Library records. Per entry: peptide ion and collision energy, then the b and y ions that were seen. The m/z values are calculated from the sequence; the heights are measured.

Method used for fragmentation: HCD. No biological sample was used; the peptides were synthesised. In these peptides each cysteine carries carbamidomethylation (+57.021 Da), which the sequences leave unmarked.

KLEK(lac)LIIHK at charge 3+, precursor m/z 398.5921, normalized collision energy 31
142.5895	1	y2++
147.1128	100	y1
242.1863	10	b2
255.6736	6	y4++
284.1717	59	y2
286.1761	14	b4++
312.2156	2	y5++
342.7182	3	b5++
371.2289	28	b3
397.2558	72	y3
412.2737	11	y6++
476.7949	2	y7++
510.3398	53	y4
533.3370	22	y8++
571.3450	48	b4
623.4239	17	y5
684.4291	33	b5
797.5131	5	b6
910.5972	4	b7
952.5826	1	y7

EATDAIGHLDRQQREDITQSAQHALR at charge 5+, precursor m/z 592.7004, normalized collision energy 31
175.1190	70	y1
201.0870	50	b2
248.6532	16	y4++
288.2030	3	y2
359.2401	49	y3
496.2990	87	y4
506.2701	70	y9++
512.2407	4	b10++
574.2836	87	b15+++
594.3065	6	y15+++
624.3576	44	y5
646.3402	100	y16+++
650.3206	4	b17+++
695.3947	24	y6
782.4268	25	y7
787.0706	39	y20+++
848.4444	50	y22+++
886.7867	9	y23+++
1133.0464	3	b20++

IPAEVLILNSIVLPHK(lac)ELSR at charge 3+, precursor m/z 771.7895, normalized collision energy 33
175.1190	5	y1
211.1441	8	b2
262.1510	2	y2
282.1812	4	b3
375.2350	3	y3
411.2238	11	b4
421.2299	9	y6++
469.7563	26	y7++
504.2776	6	y4
510.2922	22	b5
526.2984	4	y8++
575.8326	3	y9++
623.3763	22	b6
632.3746	1	y10++
675.8906	2	y11++
704.3937	9	y5
732.9121	6	y12++
736.4603	17	b7
789.4541	8	y13++
805.4874	1	b15++
841.4526	8	y6
845.9962	5	y14++
849.5444	6	b8
902.5382	5	y15++
938.5054	100	y7
952.0724	2	y16++
963.5873	2	b9
1016.5937	2	y17++
1050.6194	5	b10
1051.5895	34	y8
1052.1123	2	y18++
1150.6578	35	y9
1263.7419	9	y10
1350.7739	8	y11
1464.8169	12	y12
1577.9010	6	y13
1690.9850	1	y14

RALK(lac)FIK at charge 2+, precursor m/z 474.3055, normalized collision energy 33
147.1128	53	y1
260.1969	14	y2
271.1765	38	b4++
341.2296	9	b3
344.7107	2	b5++
407.2653	4	y3
541.3456	67	b4
607.3813	3	y4
688.4141	100	b5
791.5026	2	y6
801.4981	32	b6

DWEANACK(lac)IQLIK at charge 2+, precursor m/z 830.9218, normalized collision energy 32
147.1128	52	y1
260.1969	22	y2
302.1135	100	b2
373.2809	8	y3
431.1561	43	b3
501.3395	30	y4
502.1932	8	b4
580.7557	5	b9++
614.4236	4	y5
615.8474	2	y10++
687.2733	13	b6
814.5397	7	y6

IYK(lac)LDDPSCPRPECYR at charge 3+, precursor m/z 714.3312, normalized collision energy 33
175.1190	10	y1
277.1547	5	b2
338.1823	1	y2
477.2708	16	b3
705.3818	7	b5
718.8059	100	y11++
776.3194	15	y12++
1137.4928	1	y8

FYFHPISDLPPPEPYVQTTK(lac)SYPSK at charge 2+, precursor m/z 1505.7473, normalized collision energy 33
147.1128	15	y1
234.1448	17	y2
311.1390	25	b2
331.1976	100	y3
458.2074	16	b3
494.2609	28	y4
581.2930	19	y5
595.2664	85	b4
781.4091	26	y6
805.4032	14	b6
882.4567	14	y7
945.9778	10	y16++
983.5044	9	y8
1007.4622	81	b8
1111.5630	17	y9
1120.5463	71	b9
1217.5990	18	b10
1470.7474	17	y12
1540.7471	10	b13
1793.8956	15	y15
1890.9484	27	y16

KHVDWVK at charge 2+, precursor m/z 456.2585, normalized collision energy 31
147.1128	100	y1
246.1812	4	y2
266.1612	19	b2
333.6715	1	b5++
365.2296	4	b3
392.2110	49	y6++
432.2605	13	y3
480.2565	6	b4
547.2875	23	y4
646.3559	35	y5
666.3358	12	b5
765.4042	4	b6
783.4148	39	y6

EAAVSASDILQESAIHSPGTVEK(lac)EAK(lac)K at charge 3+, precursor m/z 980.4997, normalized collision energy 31
147.1128	35	y1
201.0870	60	b2
272.1241	100	b3
347.2289	16	y2
371.1925	30	b4
418.2660	15	y3
458.2245	6	b5
529.2617	21	b6
547.3086	20	y4
727.8779	8	y12++
731.3206	4	b8
747.4247	3	y5
844.4047	6	b9
855.4207	5	b17++
863.4545	4	y15++
876.4673	14	y6
927.9758	9	y16++
975.5357	2	y7
992.0051	11	y17++
1048.5471	52	y18++
1076.5834	2	y8
1085.5474	3	b11
1133.6049	2	y9
1162.6027	9	y20++
1197.0952	2	b23++
1206.1187	45	y21++
1214.5900	3	b12
1230.6576	37	y10
1241.6372	19	y22++
1285.1532	50	y23++
1301.6219	5	b13
1317.6897	23	y11
1334.6874	22	y24++
1370.2059	4	y25++
1372.6591	2	b14
1454.7485	23	y12
1567.8326	11	y13
1638.8698	3	y14
1709.8341	10	b17
1725.9017	2	y15
1854.9443	5	y16

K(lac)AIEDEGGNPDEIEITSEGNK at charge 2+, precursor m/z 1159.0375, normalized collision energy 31
147.1128	6	y1
261.1557	7	y2
272.1605	66	b2
318.1772	29	y3
385.2445	78	b3
447.2198	16	y4
514.2871	16	b4
534.2518	31	y5
629.3141	13	b5
635.2995	79	y6
748.3835	36	y7
758.3567	7	b6
815.3781	3	b7
872.3996	1	b8
877.4261	37	y8
966.9189	3	y18++
986.4425	30	b9
990.5102	21	y9
1023.4609	4	y19++
1083.4952	2	b10
1119.5529	9	y10
1198.5222	1	b11
1234.5797	3	y11
1327.5648	4	b12
1331.6326	100	y12
1440.6489	2	b13
1445.6754	8	y13
1502.6969	9	y14
1559.7184	29	y15
1569.6915	2	b14
1688.7610	16	y16
1803.7880	6	y17
1932.8304	7	y18

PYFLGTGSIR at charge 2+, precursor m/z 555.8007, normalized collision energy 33
175.1190	11	y1
261.1234	54	b2
288.2030	1	y2
375.2350	1	y3
408.1918	25	b3
432.2565	5	y4
521.2758	2	b4
533.3042	8	y5
590.3256	61	y6
703.4097	50	y7
736.3665	1	b7
850.4781	100	y8
1013.5414	39	y9

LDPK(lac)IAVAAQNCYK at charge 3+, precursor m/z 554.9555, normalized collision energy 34
147.1128	15	y1
229.1183	19	b2
263.6472	1	b4++
310.1761	16	y2
320.1892	1	b5++
326.1711	4	b3
355.7078	7	b6++
405.2420	3	b7++
440.7606	1	b8++
512.7477	2	y9++
526.2871	49	b4
597.3299	20	b11++
639.3712	45	b5
710.4083	100	b6
809.4767	32	b7
880.5139	7	b8